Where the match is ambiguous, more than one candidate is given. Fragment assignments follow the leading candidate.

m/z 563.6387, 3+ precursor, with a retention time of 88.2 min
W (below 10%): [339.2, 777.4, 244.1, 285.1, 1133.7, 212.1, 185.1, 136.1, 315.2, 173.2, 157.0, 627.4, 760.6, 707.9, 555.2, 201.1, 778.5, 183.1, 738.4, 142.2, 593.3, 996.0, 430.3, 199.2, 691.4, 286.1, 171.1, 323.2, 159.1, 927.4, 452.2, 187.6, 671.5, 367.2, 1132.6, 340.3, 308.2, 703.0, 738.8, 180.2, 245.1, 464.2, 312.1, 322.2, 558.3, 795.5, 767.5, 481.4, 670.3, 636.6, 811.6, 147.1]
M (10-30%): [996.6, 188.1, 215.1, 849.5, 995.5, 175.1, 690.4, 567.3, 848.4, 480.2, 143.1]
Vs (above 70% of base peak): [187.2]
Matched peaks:
- 175.1: y1 +R
- 430.3: y4 +AAL
- 593.3: y5 +Y
- 690.4: y6 +P
- 777.4: y7 +S
- 848.4: y8 +A
- 995.5: y9 +F
- 1132.6: y10 +H
- 215.1: b2 +TL
- 157.0: y1-H2O
- 187.2: a2
- 136.1: immonium Y
- 691.4: y6 13C
- 778.5: y7 13C
Candidate: TLATGLHFASPYAALR
Estimated probability: 99%
Could also be: none
Calculated mass: 1687.9046 Da
Bond coverage: 9 of 15
Protein: Glycosyltransferase 2-like domain-containing protein (AB1Y20_001576, A0AB34K8Q4)
Location: 240-255
Order not fixed by the main ion series: T1-L2, A3-L6, A13-L15

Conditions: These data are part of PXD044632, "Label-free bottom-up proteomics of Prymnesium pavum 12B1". Sample organism: Prymnesium parvum. Recorded for this sample: strain: 12B1; material: lyophilized cell pellet; extract: tryptic peptides (urea/SDS lysate). Proteolytic enzyme: trypsin. The peptide ions were fragmented by HCD; the mass spectrometer was Orbitrap Fusion. Fragments were measured at unit resolution, so match them within 0.5 m/z.